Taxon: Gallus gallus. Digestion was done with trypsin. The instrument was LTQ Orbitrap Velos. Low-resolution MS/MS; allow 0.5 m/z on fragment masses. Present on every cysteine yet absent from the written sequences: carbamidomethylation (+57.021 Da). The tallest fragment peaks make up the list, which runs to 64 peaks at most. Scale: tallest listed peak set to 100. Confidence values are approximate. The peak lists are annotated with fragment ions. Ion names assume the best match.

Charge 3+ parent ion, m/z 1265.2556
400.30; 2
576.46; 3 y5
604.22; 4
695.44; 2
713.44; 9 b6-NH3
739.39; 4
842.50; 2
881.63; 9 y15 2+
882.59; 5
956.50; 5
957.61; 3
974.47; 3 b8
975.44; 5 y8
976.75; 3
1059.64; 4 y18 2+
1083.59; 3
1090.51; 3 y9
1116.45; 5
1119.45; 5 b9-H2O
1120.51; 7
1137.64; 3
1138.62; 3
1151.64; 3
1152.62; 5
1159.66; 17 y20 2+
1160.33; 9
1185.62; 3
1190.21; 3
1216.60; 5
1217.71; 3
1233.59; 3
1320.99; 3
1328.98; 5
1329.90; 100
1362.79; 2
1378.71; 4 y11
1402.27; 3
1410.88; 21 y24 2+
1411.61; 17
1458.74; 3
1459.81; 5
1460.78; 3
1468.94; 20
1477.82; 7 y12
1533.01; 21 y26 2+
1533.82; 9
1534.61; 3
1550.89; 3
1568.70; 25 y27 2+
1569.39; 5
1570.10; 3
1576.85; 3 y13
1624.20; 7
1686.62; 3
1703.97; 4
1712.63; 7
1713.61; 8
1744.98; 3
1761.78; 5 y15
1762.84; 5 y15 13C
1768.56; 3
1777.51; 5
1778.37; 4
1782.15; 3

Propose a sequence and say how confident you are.
QIECQAEDYPEISIEQVGQVVQCDVHYGLVCK (confidence 0.99)

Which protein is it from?
VWFD domain-containing protein (MUC5ACL, A0A8V0ZTK4), residues 1887 to 1918.